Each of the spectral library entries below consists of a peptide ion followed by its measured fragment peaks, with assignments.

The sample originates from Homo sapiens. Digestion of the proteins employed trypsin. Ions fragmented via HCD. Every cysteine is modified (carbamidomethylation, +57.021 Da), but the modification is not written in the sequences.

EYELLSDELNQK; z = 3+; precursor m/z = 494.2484
ion 129.103: 106 y1-H2O
ion 136.077: 171 immonium Y
ion 147.114: 56 y1
ion 175.073: 49 internal SD-CO
ion 197.130: 56
ion 199.182: 56
ion 203.068: 122 internal SD
ion 215.140: 62 internal EL-CO
ion 243.111: 56 internal NQ
ion 243.136: 138 internal EL
ion 245.078: 119 internal DE
ion 247.109: 455
ion 257.162: 54 y2-H2O
ion 258.147: 200 y2-NH3
ion 265.120: 134 a2
ion 275.105: 336 b2-H2O
ion 275.173: 63 y2
ion 293.116: 173 b2
ion 332.110: 49 internal SDE
ion 355.164: 96
ion 372.190: 174 y3-NH3
ion 389.217: 359 y3
ion 404.149: 441 b3-H2O
ion 406.201: 44 internal YEL
ion 422.157: 336 b3
ion 453.981: 52
ion 466.957: 999
ion 471.231: 45
ion 471.995: 48
ion 475.833: 102
ion 480.965: 46
ion 489.236: 45
ion 502.302: 485 y4
ion 517.235: 170 b4-H2O
ion 535.245: 138 b4
ion 613.333: 139 y5-H2O
ion 631.349: 213 y5
ion 746.371: 284 y6
ion 816.389: 45 y7-NH3
ion 833.404: 263 y7
P(correct): 99%

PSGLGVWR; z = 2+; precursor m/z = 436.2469
ion 120.082: 139
ion 129.103: 143
ion 136.076: 45
ion 147.114: 40
ion 157.085: 47
ion 157.098: 245 a2
ion 157.134: 25
ion 159.093: 19 immonium W
ion 175.120: 137 y1
ion 185.093: 126 b2
ion 201.125: 52
ion 203.123: 46
ion 224.104: 59 b3-H2O
ion 242.115: 105 b3
ion 249.125: 23
ion 277.120: 21
ion 279.047: 85
ion 315.169: 16 internal SGLG
ion 327.204: 97 internal GLGV
ion 344.174: 79 y2-NH3
ion 351.068: 143
ion 361.201: 56 y2
ion 402.248: 73
ion 406.085: 41
ion 433.207: 18
ion 460.264: 20
ion 513.283: 20
ion 517.293: 291 y4
ion 530.309: 80
ion 630.376: 98 y5
ion 641.213: 40
ion 645.367: 59
ion 659.350: 24
ion 687.399: 592 y6
ion 689.394: 18
ion 743.446: 48
ion 756.421: 55 y7-H2O
ion 774.431: 999 y7
ion 784.415: 57
ion 790.398: 21
P(correct): 99%